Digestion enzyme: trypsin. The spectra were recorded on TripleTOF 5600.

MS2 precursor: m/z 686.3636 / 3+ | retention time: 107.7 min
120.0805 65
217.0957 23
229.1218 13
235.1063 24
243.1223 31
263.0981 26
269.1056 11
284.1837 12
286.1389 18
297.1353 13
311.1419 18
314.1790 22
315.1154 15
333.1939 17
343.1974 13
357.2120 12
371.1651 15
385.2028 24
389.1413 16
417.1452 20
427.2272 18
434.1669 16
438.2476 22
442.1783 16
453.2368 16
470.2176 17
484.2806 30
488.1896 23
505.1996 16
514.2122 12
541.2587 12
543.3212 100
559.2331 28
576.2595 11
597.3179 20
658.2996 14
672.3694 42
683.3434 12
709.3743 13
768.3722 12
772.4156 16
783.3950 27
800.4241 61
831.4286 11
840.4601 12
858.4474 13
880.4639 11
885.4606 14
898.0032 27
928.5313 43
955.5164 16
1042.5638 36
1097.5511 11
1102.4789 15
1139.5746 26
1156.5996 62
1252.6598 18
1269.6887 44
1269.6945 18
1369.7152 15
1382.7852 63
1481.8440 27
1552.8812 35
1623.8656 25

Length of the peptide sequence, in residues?
Its length is 19 residues.

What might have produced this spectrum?
- FDGNAAVLLNNKQEPIGTR (confidence 99%)

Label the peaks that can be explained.
333.19 = y3; 543.32 = y5; 672.37 = y6; 800.42 = y7; 928.53 = y8; 1042.56 = y9; 1156.60 = y10; 1269.69 = y11; 1382.79 = y12; 1481.84 = y13; 1552.88 = y14; 898.00 = y17²⁺; 955.52 = y18²⁺; 263.10 = b2; 434.17 = b4; 505.20 = b5; 783.40 = y7-NH3; 1139.57 = y10-NH3; 1252.66 = y11-NH3; 417.15 = b4-NH3; 235.11 = a2; 120.08 = imm. F

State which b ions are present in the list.
b2, b4 and b5.

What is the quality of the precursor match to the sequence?
Referenced to the computed m/z of 686.3640, the error is -0.6 ppm.